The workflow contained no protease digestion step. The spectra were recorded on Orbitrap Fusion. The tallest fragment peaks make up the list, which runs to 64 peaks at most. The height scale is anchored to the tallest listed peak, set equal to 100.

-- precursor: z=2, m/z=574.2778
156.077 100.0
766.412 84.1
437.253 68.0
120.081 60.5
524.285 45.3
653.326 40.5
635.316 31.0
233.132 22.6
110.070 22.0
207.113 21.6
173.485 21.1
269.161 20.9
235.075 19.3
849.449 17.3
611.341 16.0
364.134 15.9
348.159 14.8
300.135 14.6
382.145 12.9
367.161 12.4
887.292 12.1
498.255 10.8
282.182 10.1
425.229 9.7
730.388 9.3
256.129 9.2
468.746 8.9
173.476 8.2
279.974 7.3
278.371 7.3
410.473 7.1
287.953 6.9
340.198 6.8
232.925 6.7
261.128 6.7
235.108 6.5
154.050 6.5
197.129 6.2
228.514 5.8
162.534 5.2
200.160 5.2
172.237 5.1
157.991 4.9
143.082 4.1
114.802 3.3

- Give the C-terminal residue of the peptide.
  That is histidine (H).

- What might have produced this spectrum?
  FSM(ox)LESPALH
Estimated confidence: 0.99

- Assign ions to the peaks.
  110.070: imm. H
120.081: imm. F
156.077: y1
207.113: a2
233.132: int. M(ox)L-CO
235.075: int. SM(ox)
235.108: b2
256.129: int. SPA
261.128: int. M(ox)L
269.161: y2
282.182: int. PAL
340.198: y3
348.159: int. SM(ox)L
364.134: b3-H2O
382.145: b3
437.253: y4
524.285: y5
635.316: y6-H2O
653.326: y6
766.412: y7
849.449: y8-CH4SO

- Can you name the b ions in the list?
  b2 and b3.

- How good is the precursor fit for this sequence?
  Since the calculated m/z is 574.2762, the error works out to +2.7 ppm.